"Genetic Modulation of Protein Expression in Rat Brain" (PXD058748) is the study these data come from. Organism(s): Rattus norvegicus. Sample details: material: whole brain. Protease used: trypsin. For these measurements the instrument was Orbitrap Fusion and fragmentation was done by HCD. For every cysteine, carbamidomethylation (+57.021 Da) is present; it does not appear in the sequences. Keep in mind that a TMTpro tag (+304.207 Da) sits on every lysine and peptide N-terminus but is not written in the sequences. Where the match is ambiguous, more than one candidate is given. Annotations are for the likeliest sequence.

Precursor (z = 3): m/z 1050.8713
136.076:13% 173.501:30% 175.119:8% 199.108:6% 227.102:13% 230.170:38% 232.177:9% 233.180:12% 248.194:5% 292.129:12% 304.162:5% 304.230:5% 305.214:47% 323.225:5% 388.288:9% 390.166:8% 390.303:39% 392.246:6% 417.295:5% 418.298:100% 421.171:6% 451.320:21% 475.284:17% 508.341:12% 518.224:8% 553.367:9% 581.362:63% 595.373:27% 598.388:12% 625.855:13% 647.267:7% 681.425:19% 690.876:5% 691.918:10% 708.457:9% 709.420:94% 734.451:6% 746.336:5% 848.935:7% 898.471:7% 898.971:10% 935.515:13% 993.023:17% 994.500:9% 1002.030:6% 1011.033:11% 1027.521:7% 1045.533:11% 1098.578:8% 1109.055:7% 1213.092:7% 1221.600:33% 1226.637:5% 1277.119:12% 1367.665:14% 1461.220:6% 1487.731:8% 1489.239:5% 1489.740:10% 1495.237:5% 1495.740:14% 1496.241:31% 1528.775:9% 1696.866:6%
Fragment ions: 451.320 -> y1, 508.341 -> y2, 595.373 -> y3, 708.457 -> y4, 625.855 -> y8²⁺, 1696.866 -> y12, 848.935 -> y12²⁺, 898.471 -> y13²⁺, 1221.600 -> y18²⁺, 418.298 -> b1, 581.362 -> b2, 709.420 -> b3, 935.515 -> b5, 1098.578 -> b6, 1226.637 -> b7, 1277.119 -> y19-NH3²⁺, 390.303 -> a1, 553.367 -> a2, 681.425 -> a3, 199.108 -> PE-CO internal, 227.102 -> PE internal, 292.129 -> YQ internal, 390.166 -> PEY internal, 421.171 -> EYQ internal, 518.224 -> YQPE internal, 647.267 -> PEYQE internal, 746.336 -> PEYQEV internal, 136.076 -> Y immonium, 305.214 -> cleaved tag, 898.971 -> y13²⁺ 13C
Proposed sequence: LYQPEYQEVSTEEQREEISGK
Reliability: 99%
Runners-up: nothing close
Mods: only the fixed ones
Theoretical neutral mass: 3149.6014 Da
Precursor mass error: -3.0 ppm
Explained intensity: 63%
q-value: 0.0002
From protein: Hypoxia up-regulated protein 1 (Hyou1, Q63617)
Residues: 754-774
Protein's organism: Rattus norvegicus
Neutral mass: 3149.592 Da